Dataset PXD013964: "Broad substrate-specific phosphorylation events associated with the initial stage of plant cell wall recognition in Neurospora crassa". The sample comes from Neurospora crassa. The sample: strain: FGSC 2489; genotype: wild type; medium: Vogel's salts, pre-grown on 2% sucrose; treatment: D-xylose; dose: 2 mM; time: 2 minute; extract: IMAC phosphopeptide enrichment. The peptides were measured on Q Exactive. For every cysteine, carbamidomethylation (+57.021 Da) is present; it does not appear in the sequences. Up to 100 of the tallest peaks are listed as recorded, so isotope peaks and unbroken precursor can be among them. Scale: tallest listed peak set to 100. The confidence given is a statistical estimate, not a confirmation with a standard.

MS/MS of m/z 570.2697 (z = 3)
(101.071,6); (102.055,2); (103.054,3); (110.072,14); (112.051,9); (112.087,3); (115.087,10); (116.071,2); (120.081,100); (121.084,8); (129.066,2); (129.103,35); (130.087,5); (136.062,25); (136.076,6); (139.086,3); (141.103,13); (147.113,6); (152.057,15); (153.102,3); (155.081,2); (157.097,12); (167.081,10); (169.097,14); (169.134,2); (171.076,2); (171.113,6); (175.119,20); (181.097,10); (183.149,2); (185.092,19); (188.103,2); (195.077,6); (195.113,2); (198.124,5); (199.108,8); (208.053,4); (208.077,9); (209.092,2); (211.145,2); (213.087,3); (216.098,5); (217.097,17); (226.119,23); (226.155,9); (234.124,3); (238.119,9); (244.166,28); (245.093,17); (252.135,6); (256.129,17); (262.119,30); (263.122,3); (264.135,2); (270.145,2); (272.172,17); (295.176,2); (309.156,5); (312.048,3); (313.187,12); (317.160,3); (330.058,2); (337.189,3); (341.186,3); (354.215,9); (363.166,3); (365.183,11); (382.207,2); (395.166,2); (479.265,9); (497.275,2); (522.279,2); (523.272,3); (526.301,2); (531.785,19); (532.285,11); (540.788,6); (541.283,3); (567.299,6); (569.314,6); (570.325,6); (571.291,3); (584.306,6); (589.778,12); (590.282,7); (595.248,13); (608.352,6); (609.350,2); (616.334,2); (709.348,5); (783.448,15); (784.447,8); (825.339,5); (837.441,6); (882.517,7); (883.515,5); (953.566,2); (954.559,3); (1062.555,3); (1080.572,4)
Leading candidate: FNTPAPQKTEPSS(ph)PK
Reliability: 0.90
Close rivals: FNTPAPQKTEPS(ph)SPK 0.05
These differ only in where the modification sits.
Modifications: phosphorylation on S13; Elemental formula: C72H114N19O27P; Matched intensity: 42%; Cleavages seen: 7 of 14; Stretches of unproven order: F1-N2, P4-A5, P6-K8, T9-E10, P11-S13
Fragment annotation, taking the likeliest candidate:
immonium Q 101.071
immonium E 102.055
immonium F 120.081
immonium F M+1 121.084
y1-H2O 129.103
y1-NH3 130.087
y1 147.113
y3-H3PO4 2+ 157.097
y2-H2O 226.155
a2 234.124
y2 244.166
b2-NH3 245.093
int TPA-H2O 252.135
b2 262.119
b2 M+1 263.122
int TPA 270.145
y3-H3PO4 313.187
int PQK 354.215
b3 363.166
y5-H3PO4 497.275
y10-H3PO4 2+ 540.788
y10-H3PO4 2+ M+1 541.283
int PQKTE 584.306
y10 2+ 589.778
y10 2+ M+1 590.282
y5 595.248
y7 825.339
y10-H3PO4 1080.572